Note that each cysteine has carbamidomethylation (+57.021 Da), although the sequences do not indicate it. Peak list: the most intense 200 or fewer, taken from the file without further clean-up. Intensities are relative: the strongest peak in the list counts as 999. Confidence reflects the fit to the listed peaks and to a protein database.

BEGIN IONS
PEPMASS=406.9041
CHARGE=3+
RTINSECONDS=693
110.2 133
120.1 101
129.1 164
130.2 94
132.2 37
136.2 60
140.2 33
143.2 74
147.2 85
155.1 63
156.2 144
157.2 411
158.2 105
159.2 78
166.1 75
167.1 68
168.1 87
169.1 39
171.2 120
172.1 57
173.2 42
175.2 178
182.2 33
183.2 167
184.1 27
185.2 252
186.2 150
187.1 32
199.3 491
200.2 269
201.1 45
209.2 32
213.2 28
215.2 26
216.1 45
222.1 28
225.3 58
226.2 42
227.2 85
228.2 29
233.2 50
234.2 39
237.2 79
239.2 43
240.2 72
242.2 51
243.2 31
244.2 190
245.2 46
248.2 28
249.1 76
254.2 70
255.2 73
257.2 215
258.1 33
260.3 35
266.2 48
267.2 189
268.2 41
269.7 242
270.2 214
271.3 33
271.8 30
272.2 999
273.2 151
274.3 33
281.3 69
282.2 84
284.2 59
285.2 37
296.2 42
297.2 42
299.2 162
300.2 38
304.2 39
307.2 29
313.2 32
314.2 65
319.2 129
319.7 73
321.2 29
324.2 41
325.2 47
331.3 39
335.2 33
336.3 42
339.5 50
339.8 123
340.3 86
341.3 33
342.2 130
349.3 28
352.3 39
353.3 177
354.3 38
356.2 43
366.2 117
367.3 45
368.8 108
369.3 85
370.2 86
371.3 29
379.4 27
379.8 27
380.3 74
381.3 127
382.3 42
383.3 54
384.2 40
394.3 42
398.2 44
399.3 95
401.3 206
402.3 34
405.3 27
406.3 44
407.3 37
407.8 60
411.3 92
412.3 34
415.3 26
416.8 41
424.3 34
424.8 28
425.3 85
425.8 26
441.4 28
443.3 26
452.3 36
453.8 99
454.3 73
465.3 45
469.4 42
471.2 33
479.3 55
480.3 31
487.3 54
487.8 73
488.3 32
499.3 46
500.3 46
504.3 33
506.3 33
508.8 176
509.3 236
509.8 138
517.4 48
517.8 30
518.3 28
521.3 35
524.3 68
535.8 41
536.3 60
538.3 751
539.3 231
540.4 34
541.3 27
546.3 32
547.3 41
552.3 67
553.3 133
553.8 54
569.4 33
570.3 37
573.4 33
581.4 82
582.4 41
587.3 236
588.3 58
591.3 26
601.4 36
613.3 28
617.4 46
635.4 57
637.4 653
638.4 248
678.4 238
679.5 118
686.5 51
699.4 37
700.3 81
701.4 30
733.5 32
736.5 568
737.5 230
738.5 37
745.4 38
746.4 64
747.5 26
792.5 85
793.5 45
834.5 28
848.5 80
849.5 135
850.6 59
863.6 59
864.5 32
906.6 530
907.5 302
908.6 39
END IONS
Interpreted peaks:
- 175.2: y1 +R
- 272.2: y2 +P
- 401.3: y3 +E
- 538.3: y4 +H
- 269.7: y4++
- 637.4: y5 +V
- 319.2: y5++
- 736.5: y6 +V
- 368.8: y6++
- 849.5: y7 +L
- 425.3: y7++
- 906.6: y8 +G
- 453.8: y8++
- 553.3: y10++ +AQ
- 185.2: b2 +IA
- 313.2: b3 +Q
- 370.2: b4 +G
- 353.3: b4-NH3
- 342.2: a4
- 157.2: a2 or y1-H2O
- 110.2: immonium H
- 354.3: b4-NH3 13C
- 371.3: b4 13C
- 402.3: y3 13C
- 539.3: y4 13C
- 638.4: y5 13C
- 737.5: y6 13C
- 850.6: y7 13C
- 907.5: y8 13C
Best hit: IAQGLVVHEPR, 0.99
PTMs: none
Formula: C54H91N17O15
Calculated monoisotopic mass: 1217.6881 Da
Intensity explained: 39%
Bond coverage: 10 of 10
Protein match: ATP phosphoribosyltransferase (Nmar_1559, A9A5X7)
Protein positions: 301-311
Protein's organism: Nitrosopumilus maritimus
Residues whose order the peaks leave open: none

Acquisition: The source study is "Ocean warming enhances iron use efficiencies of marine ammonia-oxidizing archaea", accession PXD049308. Sample organism: Nitrosopumilus maritimus SCM1. Recorded for this sample: strain: SCM1; material: whole cells; medium: trace metal clean medium with 1 mM ammonia. The digestion used trypsin. Which instrument? Orbitrap Fusion. MS2 resolution: low (0.5 m/z tolerance).